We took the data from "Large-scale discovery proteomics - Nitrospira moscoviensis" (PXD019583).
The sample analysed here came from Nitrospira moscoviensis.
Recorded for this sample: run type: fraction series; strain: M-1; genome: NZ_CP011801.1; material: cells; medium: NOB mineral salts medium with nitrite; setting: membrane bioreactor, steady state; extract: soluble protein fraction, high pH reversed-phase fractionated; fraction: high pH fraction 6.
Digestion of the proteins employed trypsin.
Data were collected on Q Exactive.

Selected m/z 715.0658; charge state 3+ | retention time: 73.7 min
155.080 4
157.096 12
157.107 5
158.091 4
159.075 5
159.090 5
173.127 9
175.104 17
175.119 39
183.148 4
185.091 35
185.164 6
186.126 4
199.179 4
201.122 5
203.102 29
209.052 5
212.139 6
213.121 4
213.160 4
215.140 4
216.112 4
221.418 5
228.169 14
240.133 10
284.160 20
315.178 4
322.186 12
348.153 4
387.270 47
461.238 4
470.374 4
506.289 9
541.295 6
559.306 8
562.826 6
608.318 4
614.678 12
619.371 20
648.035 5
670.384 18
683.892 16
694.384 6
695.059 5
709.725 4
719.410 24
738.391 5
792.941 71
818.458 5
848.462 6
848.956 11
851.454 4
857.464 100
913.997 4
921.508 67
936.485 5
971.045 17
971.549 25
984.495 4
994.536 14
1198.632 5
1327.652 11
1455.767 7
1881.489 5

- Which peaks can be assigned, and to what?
  y1 +R = 175.119 | y3 +IV = 387.270 | y6 +PAD = 670.384 | y9 2+ +GQR = 506.289 | y10 2+ +I = 562.826 | y11 2+ +L = 619.371 | y12 2+ +E = 683.892 | y13 2+ +A = 719.410 | y14 2+ +F = 792.941 | y15 2+ +E = 857.464 | y16 2+ +K = 921.508 | y16 3+ = 614.678 | y17 2+ +V = 971.045 | b2 +TT = 203.102 | b5 +VKE = 559.306 | y1-H2O = 157.107 | y1-NH3 = 158.091 | y9-NH3 = 994.536 | y15-H2O 2+ = 848.462 | y15-NH3 2+ = 848.956 | b2-H2O = 185.091 | b3-H2O = 284.160 | b5-H2O = 541.295 | a2 = 175.104 | internal TV-CO = 173.127 | internal IV-CO = 185.164 | internal TV = 201.122 | internal IV = 213.160 | internal VK = 228.169 | internal EFA = 348.153 | internal FAEL = 461.238 | y17 2+ iso1 = 971.549

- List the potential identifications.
  - TTVKEFAELIGQRPADIVR	secure, 99%